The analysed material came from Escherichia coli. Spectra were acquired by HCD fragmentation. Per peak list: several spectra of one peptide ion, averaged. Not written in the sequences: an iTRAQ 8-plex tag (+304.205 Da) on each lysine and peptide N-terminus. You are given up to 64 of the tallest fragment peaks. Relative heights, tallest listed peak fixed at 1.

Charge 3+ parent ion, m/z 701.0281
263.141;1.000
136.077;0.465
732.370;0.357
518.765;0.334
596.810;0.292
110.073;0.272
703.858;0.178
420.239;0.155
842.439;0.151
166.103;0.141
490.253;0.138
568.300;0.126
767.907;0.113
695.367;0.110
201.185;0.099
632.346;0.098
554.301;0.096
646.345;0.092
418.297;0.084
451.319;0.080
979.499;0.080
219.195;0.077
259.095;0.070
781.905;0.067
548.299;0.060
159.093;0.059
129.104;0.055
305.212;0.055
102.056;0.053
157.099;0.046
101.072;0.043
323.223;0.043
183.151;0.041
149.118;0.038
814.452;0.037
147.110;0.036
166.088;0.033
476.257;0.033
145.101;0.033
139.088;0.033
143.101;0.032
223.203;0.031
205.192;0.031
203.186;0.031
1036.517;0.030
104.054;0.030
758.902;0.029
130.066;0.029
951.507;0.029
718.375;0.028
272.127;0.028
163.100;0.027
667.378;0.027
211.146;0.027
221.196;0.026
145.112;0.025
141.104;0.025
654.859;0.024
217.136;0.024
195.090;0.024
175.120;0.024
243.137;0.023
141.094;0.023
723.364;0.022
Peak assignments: 166.088 y1 +F, 263.141 y2 +P, 420.239 b1 +D, 548.299 b2 +Q, 695.367 b3 +F, 842.439 b4 +F, 979.499 b5 +H, 490.253 b5(2+), 1036.517 b6 +G, 518.765 b6(2+), 568.300 b7(2+) +V, 596.810 b8(2+) +G, 646.345 b9(2+) +V, 703.858 b10(2+) +D, 732.370 b11(2+) +G, 781.905 b12(2+) +V, 723.364 b11-H2O(2+), 667.378 a3, 814.452 a4, 951.507 a5, 129.104 int. GV-CO, 157.099 int. GV, 183.151 int. LP-CO, 195.090 int. HG, 211.146 int. LP, 272.127 int. GVD, 101.072 imm. Q, 110.073 imm. H, 136.077 imm. Y, 305.212 intact tag
Interpretation: DQFFHGVGVDGVYLPF - firm
Modified residues: only the fixed ones
Monoisotopic mass: 2100.0623 Da
Cleavages seen: 14 of 15
Protein: NADPH:quinone oxidoreductase MdaB (mdaB, P0AEY5)
Protein positions: 136-151
Protein's organism: Escherichia coli
Residues the ladder does not order: Y13-L14